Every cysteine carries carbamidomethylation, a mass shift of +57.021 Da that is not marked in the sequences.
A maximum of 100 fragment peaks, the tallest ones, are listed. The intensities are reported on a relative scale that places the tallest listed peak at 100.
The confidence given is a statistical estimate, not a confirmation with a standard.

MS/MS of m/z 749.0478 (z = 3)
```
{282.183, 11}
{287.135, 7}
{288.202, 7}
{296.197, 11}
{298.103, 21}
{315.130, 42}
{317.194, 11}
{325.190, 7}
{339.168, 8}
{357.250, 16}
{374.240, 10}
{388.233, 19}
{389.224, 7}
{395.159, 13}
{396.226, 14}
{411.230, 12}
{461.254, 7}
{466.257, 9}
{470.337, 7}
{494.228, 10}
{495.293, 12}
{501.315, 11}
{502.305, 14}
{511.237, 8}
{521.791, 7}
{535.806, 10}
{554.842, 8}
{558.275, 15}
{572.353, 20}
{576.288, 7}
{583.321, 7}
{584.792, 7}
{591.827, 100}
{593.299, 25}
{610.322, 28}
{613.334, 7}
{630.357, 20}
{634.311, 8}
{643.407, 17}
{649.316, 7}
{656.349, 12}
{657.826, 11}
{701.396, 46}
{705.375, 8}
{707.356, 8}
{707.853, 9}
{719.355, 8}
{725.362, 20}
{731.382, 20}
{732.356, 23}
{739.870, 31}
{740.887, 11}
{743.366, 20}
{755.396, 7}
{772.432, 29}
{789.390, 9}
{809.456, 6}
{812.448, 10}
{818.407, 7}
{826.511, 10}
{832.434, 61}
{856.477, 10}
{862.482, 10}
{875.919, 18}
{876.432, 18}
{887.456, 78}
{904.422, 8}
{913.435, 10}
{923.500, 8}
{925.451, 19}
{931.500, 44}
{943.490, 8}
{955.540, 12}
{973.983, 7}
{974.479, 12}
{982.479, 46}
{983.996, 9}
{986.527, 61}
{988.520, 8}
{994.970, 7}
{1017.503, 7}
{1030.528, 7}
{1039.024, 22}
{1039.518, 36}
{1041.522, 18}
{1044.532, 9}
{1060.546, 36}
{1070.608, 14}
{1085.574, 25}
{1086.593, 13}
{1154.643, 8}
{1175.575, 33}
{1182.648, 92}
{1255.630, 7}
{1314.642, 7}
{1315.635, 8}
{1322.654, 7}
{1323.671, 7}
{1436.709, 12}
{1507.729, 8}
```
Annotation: 374.240 (y3 +NLK) | 502.305 (y4 +Q) | 630.357 (y5 +Q) | 701.396 (y6 +A) | 832.434 (y7 +M) | 931.500 (y8 +V) | 466.257 (y8++) | 1060.546 (y9 +E) | 1175.575 (y10 +N(deam)) | 1322.654 (y11 +F) | 1436.709 (y12 +N) | 1507.729 (y13 +A) | 818.407 (y14++ +K) | 875.919 (y15++ +D) | 925.451 (y16++ +V) | 982.479 (y17++ +N) | 1039.024 (y18++ +I) | 282.183 (b3 +API) | 396.226 (b4 +N) | 495.293 (b5 +V) | 610.322 (b6 +D) | 809.456 (b8 +KA) | 923.500 (b9 +N) | 593.299 (b11++ +FN(deam)) | 1314.642 (b12 +E) | 657.826 (b12++) | 707.356 (b13++ +V) | 613.334 (y5-NH3) | 973.983 (y17-NH3++) | 1030.528 (y18-NH3++) | 584.792 (b11-NH3++) | 649.316 (b12-NH3++) | 1041.522 (b19-NH3++) | 743.366 (prec-NH3+++) | 325.190 (internal PIN) | 461.254 (internal KANF) | 707.853 (b13++ iso1) | 974.479 (y17-NH3++ iso1) | 1039.518 (y18++ iso1) | 1315.635 (b12 iso1)
Best hit: APINVDKANFN(deam)EVMAQQNLK
Est. probability: 99%
Next best: -
Calculated mass: 2244.1209 Da | Matched intensity: 40% | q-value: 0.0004 | Order not fixed by the main ion series: A1-P2, N18-K20

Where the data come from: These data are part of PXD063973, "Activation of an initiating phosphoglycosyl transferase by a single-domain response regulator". Material from Myxococcus xanthus DK 1622 was analysed. The sample: strain: DK1622 background; material: cells. The proteins underwent trypsin digestion. Fragment spectra were generated by HCD and measured on Orbitrap Exploris 480.